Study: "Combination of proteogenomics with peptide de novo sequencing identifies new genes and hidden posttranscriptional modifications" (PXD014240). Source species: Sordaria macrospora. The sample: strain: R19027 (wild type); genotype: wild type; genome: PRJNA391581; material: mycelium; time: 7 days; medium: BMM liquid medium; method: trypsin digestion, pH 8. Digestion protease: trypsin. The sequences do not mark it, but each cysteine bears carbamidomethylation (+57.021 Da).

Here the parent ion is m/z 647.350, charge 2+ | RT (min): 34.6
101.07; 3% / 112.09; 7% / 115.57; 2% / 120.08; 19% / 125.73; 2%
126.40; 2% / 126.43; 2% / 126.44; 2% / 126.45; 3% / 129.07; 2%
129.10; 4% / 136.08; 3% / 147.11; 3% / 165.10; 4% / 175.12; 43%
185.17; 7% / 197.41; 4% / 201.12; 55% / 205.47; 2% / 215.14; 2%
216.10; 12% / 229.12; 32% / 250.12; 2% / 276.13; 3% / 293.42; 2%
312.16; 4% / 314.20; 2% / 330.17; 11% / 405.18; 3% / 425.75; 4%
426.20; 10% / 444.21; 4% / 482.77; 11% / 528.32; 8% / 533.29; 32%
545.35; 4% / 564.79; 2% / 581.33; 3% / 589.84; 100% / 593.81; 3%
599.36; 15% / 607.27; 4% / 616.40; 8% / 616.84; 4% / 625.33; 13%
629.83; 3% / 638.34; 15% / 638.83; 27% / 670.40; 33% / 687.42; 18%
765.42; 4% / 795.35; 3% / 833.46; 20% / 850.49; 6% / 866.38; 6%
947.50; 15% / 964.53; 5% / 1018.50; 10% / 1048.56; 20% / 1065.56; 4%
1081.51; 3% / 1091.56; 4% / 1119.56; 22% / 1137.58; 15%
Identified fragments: 175.12 = y1+; 545.35 = y4+; 616.40 = y5+; 687.42 = y6+; 850.49 = y7+; 425.75 = y7++; 964.53 = y8+; 482.77 = y8++; 1065.56 = y9+; 533.29 = y9++; 589.84 = y10++; 229.12 = b2+; 330.17 = b3+; 444.21 = b4+; 607.27 = b5+; 1119.56 = b10+; 314.20 = y2-NH3+; 528.32 = y4-NH3+; 599.36 = y5-NH3+; 670.40 = y6-NH3+; 833.46 = y7-NH3+; 947.50 = y8-NH3+; 1048.56 = y9-NH3+; 581.33 = y10-NH3++; 312.16 = b3-H2O+; 426.20 = b4-H2O+; 201.12 = a2+; 638.34 = parent-H2O++; 638.83 = parent-NH3++; 215.14 = int IT; 216.10 = int TN; 112.09 = immonium R-NH3; 136.08 = immonium Y
Rank 1: DITNYAATIRR
Posterior probability: 99%
PTMs: none | Elemental formula: C55H92N18O18 | Theoretical neutral mass: 1292.6837 Da | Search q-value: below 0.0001 | Source protein: S-adenosyl-L-methionine-dependent methyltransferase (SMACR_09155, A0A8S8ZG61) | Residues: 339-349 | Species: Sordaria macrospora | Neutral mass: 1292.685 Da